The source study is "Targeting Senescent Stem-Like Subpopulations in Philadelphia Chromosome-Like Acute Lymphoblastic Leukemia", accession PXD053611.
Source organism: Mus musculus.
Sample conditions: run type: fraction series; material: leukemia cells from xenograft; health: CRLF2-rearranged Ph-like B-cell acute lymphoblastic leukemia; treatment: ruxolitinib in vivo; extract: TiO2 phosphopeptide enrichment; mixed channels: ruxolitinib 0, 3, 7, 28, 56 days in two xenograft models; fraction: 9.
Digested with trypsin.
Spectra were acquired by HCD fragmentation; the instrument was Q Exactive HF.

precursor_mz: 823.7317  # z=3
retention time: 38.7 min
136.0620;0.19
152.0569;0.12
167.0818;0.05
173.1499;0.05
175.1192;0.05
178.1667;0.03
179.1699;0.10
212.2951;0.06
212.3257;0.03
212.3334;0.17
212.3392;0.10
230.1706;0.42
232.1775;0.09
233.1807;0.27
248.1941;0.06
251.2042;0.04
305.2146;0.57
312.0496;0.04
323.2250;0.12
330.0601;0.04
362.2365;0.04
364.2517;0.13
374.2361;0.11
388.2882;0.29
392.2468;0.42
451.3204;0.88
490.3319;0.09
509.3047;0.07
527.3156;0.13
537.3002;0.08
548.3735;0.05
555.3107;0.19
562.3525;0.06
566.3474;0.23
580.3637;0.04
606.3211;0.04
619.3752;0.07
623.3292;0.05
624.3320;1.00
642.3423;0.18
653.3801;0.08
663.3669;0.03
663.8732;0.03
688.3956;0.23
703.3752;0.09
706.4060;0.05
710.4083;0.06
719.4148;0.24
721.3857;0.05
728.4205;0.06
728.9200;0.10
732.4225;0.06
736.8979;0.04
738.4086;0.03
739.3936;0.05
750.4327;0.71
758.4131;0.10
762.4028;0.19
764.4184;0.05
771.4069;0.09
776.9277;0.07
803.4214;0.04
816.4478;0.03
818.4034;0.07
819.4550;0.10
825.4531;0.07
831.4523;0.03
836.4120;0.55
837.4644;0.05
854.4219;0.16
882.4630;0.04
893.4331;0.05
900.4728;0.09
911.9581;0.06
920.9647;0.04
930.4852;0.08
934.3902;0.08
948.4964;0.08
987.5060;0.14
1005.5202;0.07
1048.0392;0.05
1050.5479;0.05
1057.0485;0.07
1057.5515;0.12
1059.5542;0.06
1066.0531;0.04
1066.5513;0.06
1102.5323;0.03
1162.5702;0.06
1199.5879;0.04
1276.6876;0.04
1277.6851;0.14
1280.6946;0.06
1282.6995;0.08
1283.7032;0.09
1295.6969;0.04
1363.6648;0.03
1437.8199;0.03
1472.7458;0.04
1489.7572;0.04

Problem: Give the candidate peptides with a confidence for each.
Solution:
1. [TMTpro]-SYS[Phospho]PDGK[TMTpro]ES[Phospho]PSDK[TMTpro], 99%

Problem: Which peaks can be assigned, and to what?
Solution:
  305.21 cleaved tag
  364.25 a1
  392.25 b1
  451.32 y1
  490.33 GK[TMTpro] internal
  527.32 a2
  537.30 b2-H2O
  555.31 b2
  562.35 K[TMTpro]E internal
  566.35 y2
  619.38 GK[TMTpro]E internal
  624.33 b3-H3PO4
  653.38 y3
  663.37 b7-H3PO4^2+
  663.87 b7-H3PO4^2+ M+1
  719.41 y8-H3PO4^2+
  721.39 b4-H3PO4
  732.42 y4-H2O
  750.43 y4
  776.93 y9-H3PO4^2+
  819.46 y5-H3PO4
  825.45 y10-H3PO4^2+
  831.45 PDGK[TMTpro]E internal
  836.41 b5-H3PO4
  893.43 b6-H3PO4
  934.39 b5
  948.50 y6-H3PO4
  1437.82 y8-H3PO4